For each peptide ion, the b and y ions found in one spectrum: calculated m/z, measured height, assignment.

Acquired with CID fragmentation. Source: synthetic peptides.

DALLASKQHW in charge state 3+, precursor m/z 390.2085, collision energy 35
m/z 187.07 relInt 10 assignment b2; m/z 205.10 relInt 2 assignment y1
m/z 300.16 relInt 3 assignment b3; m/z 343.17 relInt 1 assignment y5++
m/z 378.69 relInt 22 assignment y6++; m/z 435.24 relInt 41 assignment y7++
m/z 482.76 relInt 2 assignment b9++; m/z 491.78 relInt 100 assignment y8++
m/z 527.30 relInt 2 assignment y9++

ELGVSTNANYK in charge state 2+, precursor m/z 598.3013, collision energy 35
m/z 243.13 relInt 3 assignment b2; m/z 300.16 relInt 3 assignment b3
m/z 310.18 relInt 4 assignment y2; m/z 399.22 relInt 7 assignment b4
m/z 424.22 relInt 4 assignment y3; m/z 477.24 relInt 4 assignment y9++
m/z 486.26 relInt 2 assignment b5; m/z 495.26 relInt 5 assignment y4
m/z 533.78 relInt 1 assignment y10++; m/z 609.30 relInt 9 assignment y5
m/z 710.35 relInt 16 assignment y6; m/z 797.38 relInt 100 assignment y7
m/z 896.45 relInt 2 assignment y8; m/z 953.47 relInt 16 assignment y9

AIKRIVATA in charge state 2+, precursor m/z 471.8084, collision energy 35
m/z 185.13 relInt 19 assignment b2; m/z 191.10 relInt 32 assignment y2
m/z 235.17 relInt 9 assignment b4++; m/z 262.14 relInt 14 assignment y3
m/z 291.71 relInt 3 assignment b5++; m/z 313.22 relInt 8 assignment b3
m/z 315.70 relInt 1 assignment y6++; m/z 341.24 relInt 20 assignment b6++
m/z 361.21 relInt 6 assignment y4; m/z 376.76 relInt 33 assignment b7++
m/z 379.75 relInt 62 assignment y7++; m/z 427.28 relInt 76 assignment b8++
m/z 436.29 relInt 65 assignment y8++; m/z 582.41 relInt 25 assignment b5
m/z 630.39 relInt 25 assignment y6; m/z 681.48 relInt 100 assignment b6
m/z 752.51 relInt 68 assignment b7; m/z 758.49 relInt 46 assignment y7
m/z 853.56 relInt 1 assignment b8; m/z 871.57 relInt 1 assignment y8

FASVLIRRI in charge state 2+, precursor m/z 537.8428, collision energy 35
m/z 219.11 relInt 25 assignment b2; m/z 279.20 relInt 3 assignment y4++
m/z 288.20 relInt 33 assignment y2; m/z 306.14 relInt 16 assignment b3
m/z 335.74 relInt 2 assignment y5++; m/z 385.27 relInt 7 assignment y6++
m/z 394.24 relInt 1 assignment b7++; m/z 405.21 relInt 4 assignment b4
m/z 428.79 relInt 13 assignment y7++; m/z 444.30 relInt 6 assignment y3
m/z 464.31 relInt 13 assignment y8++; m/z 472.30 relInt 100 assignment b8++
m/z 518.30 relInt 4 assignment b5; m/z 557.39 relInt 6 assignment y4
m/z 631.38 relInt 2 assignment b6; m/z 670.47 relInt 4 assignment y5
m/z 769.54 relInt 2 assignment y6; m/z 787.48 relInt 31 assignment b7
m/z 856.57 relInt 4 assignment y7; m/z 927.61 relInt 1 assignment y8

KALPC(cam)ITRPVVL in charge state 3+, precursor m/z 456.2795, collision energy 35
m/z 132.10 relInt 1 assignment y1; m/z 231.17 relInt 1 assignment y2
m/z 342.20 relInt 6 assignment b6++; m/z 427.29 relInt 1 assignment y4
m/z 470.77 relInt 3 assignment b8++; m/z 568.83 relInt 7 assignment b10++
m/z 570.31 relInt 1 assignment b5; m/z 618.37 relInt 100 assignment b11++
m/z 683.39 relInt 1 assignment b6; m/z 684.44 relInt 4 assignment y6

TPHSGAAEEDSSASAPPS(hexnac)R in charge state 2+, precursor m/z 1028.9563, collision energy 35
m/z 551.26 relInt 1 assignment b6; m/z 751.34 relInt 2 assignment b8
m/z 796.84 relInt 3 assignment b17++; m/z 817.41 relInt 2 assignment y6
m/z 880.38 relInt 1 assignment b9; m/z 888.44 relInt 1 assignment y7
m/z 929.91 relInt 100 assignment y17++; m/z 975.47 relInt 2 assignment y8
m/z 995.41 relInt 4 assignment b10; m/z 1062.51 relInt 7 assignment y9
m/z 1177.53 relInt 1 assignment y10; m/z 1240.51 relInt 2 assignment b13
m/z 1306.58 relInt 2 assignment y11; m/z 1398.58 relInt 4 assignment b15
m/z 1435.62 relInt 1 assignment y12; m/z 1506.66 relInt 3 assignment y13
m/z 1634.71 relInt 2 assignment y15; m/z 1721.75 relInt 3 assignment y16

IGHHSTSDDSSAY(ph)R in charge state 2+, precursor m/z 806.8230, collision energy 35
m/z 308.17 relInt 4 assignment b3; m/z 418.15 relInt 11 assignment y2
m/z 445.23 relInt 9 assignment b4; m/z 489.19 relInt 5 assignment y3
m/z 532.26 relInt 10 assignment b5; m/z 562.73 relInt 8 assignment b11++
m/z 576.22 relInt 8 assignment y4; m/z 633.31 relInt 5 assignment b6
m/z 653.24 relInt 47 assignment y11++; m/z 663.25 relInt 58 assignment y5
m/z 720.34 relInt 6 assignment b7; m/z 721.77 relInt 100 assignment y12++
m/z 750.28 relInt 56 assignment y13++; m/z 778.28 relInt 49 assignment y6
m/z 835.37 relInt 34 assignment b8; m/z 950.40 relInt 38 assignment b9
m/z 980.34 relInt 15 assignment y8; m/z 1037.43 relInt 5 assignment b10
m/z 1081.38 relInt 44 assignment y9; m/z 1168.42 relInt 82 assignment y10
m/z 1305.47 relInt 43 assignment y11

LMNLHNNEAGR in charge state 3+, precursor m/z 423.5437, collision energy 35
m/z 232.14 relInt 1 assignment y2; m/z 245.13 relInt 8 assignment b2
m/z 303.18 relInt 7 assignment y3; m/z 359.17 relInt 1 assignment b3
m/z 399.19 relInt 7 assignment y7++; m/z 432.22 relInt 2 assignment y4
m/z 455.73 relInt 5 assignment y8++; m/z 483.73 relInt 5 assignment b8++
m/z 512.75 relInt 100 assignment y9++; m/z 578.27 relInt 32 assignment y10++
m/z 660.31 relInt 1 assignment y6

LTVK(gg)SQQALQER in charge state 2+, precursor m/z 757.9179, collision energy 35
m/z 304.16 relInt 13 assignment y2; m/z 432.22 relInt 43 assignment y3
m/z 542.31 relInt 1 assignment b9++; m/z 545.30 relInt 34 assignment y4
m/z 556.35 relInt 29 assignment b4; m/z 601.32 relInt 59 assignment y9++
m/z 606.34 relInt 1 assignment b10++; m/z 616.34 relInt 40 assignment y5
m/z 643.38 relInt 10 assignment b5; m/z 650.85 relInt 62 assignment y10++
m/z 701.38 relInt 26 assignment y11++; m/z 744.40 relInt 21 assignment y6
m/z 771.44 relInt 6 assignment b6; m/z 872.46 relInt 27 assignment y7
m/z 899.49 relInt 16 assignment b7; m/z 959.49 relInt 100 assignment y8
m/z 970.53 relInt 16 assignment b8; m/z 1083.62 relInt 28 assignment b9
m/z 1201.63 relInt 15 assignment y9; m/z 1211.67 relInt 12 assignment b10
m/z 1300.70 relInt 3 assignment y10; m/z 1340.72 relInt 10 assignment b11

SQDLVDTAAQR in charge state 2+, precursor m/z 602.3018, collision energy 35
m/z 175.12 relInt 1 assignment y1; m/z 216.10 relInt 11 assignment b2
m/z 303.18 relInt 8 assignment y2; m/z 331.12 relInt 26 assignment b3
m/z 374.21 relInt 22 assignment y3; m/z 444.21 relInt 25 assignment b4
m/z 445.25 relInt 21 assignment y4; m/z 494.76 relInt 18 assignment y9++
m/z 543.28 relInt 38 assignment b5; m/z 546.30 relInt 22 assignment y5
m/z 558.79 relInt 1 assignment y10++; m/z 658.30 relInt 12 assignment b6
m/z 661.33 relInt 100 assignment y6; m/z 759.35 relInt 8 assignment b7
m/z 760.39 relInt 67 assignment y7; m/z 830.39 relInt 10 assignment b8
m/z 873.48 relInt 17 assignment y8; m/z 901.43 relInt 5 assignment b9
m/z 988.51 relInt 46 assignment y9; m/z 1029.48 relInt 6 assignment b10

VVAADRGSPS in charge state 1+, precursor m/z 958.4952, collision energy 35
m/z 270.18 relInt 2 assignment b3; m/z 341.22 relInt 1 assignment b4
m/z 456.25 relInt 7 assignment b5; m/z 503.26 relInt 100 assignment y5
m/z 612.35 relInt 58 assignment b6; m/z 618.28 relInt 6 assignment y6
m/z 669.37 relInt 11 assignment b7; m/z 689.32 relInt 11 assignment y7
m/z 756.40 relInt 57 assignment b8; m/z 760.36 relInt 9 assignment y8
m/z 853.45 relInt 48 assignment b9; m/z 859.43 relInt 2 assignment y9

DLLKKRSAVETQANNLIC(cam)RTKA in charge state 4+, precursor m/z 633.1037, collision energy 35
m/z 200.14 relInt 1 assignment b5+++; m/z 212.45 relInt 1 assignment y5+++
m/z 218.15 relInt 2 assignment y2; m/z 229.12 relInt 6 assignment b2
m/z 235.65 relInt 1 assignment b4++; m/z 318.17 relInt 2 assignment y5++
m/z 319.20 relInt 1 assignment y3; m/z 342.20 relInt 4 assignment b3
m/z 374.71 relInt 6 assignment y6++; m/z 377.75 relInt 2 assignment b6++
m/z 387.55 relInt 2 assignment y10+++; m/z 414.58 relInt 3 assignment b11+++
m/z 421.27 relInt 2 assignment b7++; m/z 430.23 relInt 2 assignment y11+++
m/z 431.25 relInt 3 assignment y7++; m/z 457.26 relInt 6 assignment b12+++
m/z 463.91 relInt 2 assignment y12+++; m/z 470.30 relInt 3 assignment b4
m/z 475.30 relInt 9 assignment y4; m/z 480.94 relInt 3 assignment b13+++
m/z 488.27 relInt 5 assignment y8++; m/z 506.32 relInt 9 assignment b9++
m/z 506.93 relInt 6 assignment y13+++; m/z 518.96 relInt 15 assignment b14+++
m/z 539.95 relInt 7 assignment y14+++; m/z 545.30 relInt 6 assignment y9++
m/z 556.97 relInt 27 assignment b15+++; m/z 563.63 relInt 7 assignment y15+++
m/z 570.84 relInt 23 assignment b10++; m/z 580.81 relInt 17 assignment y10++
m/z 592.64 relInt 3 assignment y16+++; m/z 594.67 relInt 29 assignment b16+++
m/z 598.39 relInt 16 assignment b5; m/z 621.36 relInt 16 assignment b11++
m/z 635.33 relInt 3 assignment y5; m/z 644.84 relInt 6 assignment y11++
m/z 685.39 relInt 29 assignment b12++; m/z 687.37 relInt 30 assignment y18+++
m/z 695.37 relInt 9 assignment y12++; m/z 720.91 relInt 36 assignment b13++
m/z 730.07 relInt 40 assignment y19+++; m/z 737.74 relInt 8 assignment b19+++
m/z 748.41 relInt 62 assignment y6; m/z 754.49 relInt 4 assignment b6
m/z 759.89 relInt 8 assignment y13++; m/z 767.77 relInt 21 assignment y20+++
m/z 771.42 relInt 17 assignment b20+++; m/z 777.93 relInt 39 assignment b14++
m/z 805.46 relInt 3 assignment y21+++; m/z 809.42 relInt 9 assignment y14++
m/z 814.12 relInt 11 assignment b21+++; m/z 834.96 relInt 100 assignment b15++
m/z 841.53 relInt 3 assignment b7; m/z 844.94 relInt 3 assignment y15++
m/z 861.50 relInt 12 assignment y7; m/z 888.46 relInt 3 assignment y16++
m/z 891.50 relInt 41 assignment b16++; m/z 912.56 relInt 3 assignment b8
m/z 948.04 relInt 3 assignment b17++; m/z 975.54 relInt 4 assignment y8
m/z 1011.63 relInt 2 assignment b9; m/z 1028.05 relInt 1 assignment b18++
m/z 1089.58 relInt 2 assignment y9

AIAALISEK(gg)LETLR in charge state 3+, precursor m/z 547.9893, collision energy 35
m/z 185.13 relInt 4 assignment b2; m/z 256.17 relInt 2 assignment b3
m/z 327.20 relInt 2 assignment b4; m/z 389.25 relInt 4 assignment y3
m/z 437.26 relInt 4 assignment y6++; m/z 440.29 relInt 4 assignment b5
m/z 501.78 relInt 3 assignment y7++; m/z 506.30 relInt 2 assignment b9++
m/z 518.29 relInt 5 assignment y4; m/z 601.84 relInt 8 assignment y9++
m/z 631.38 relInt 3 assignment y5; m/z 658.38 relInt 6 assignment y10++
m/z 693.90 relInt 11 assignment y11++; m/z 729.42 relInt 100 assignment y12++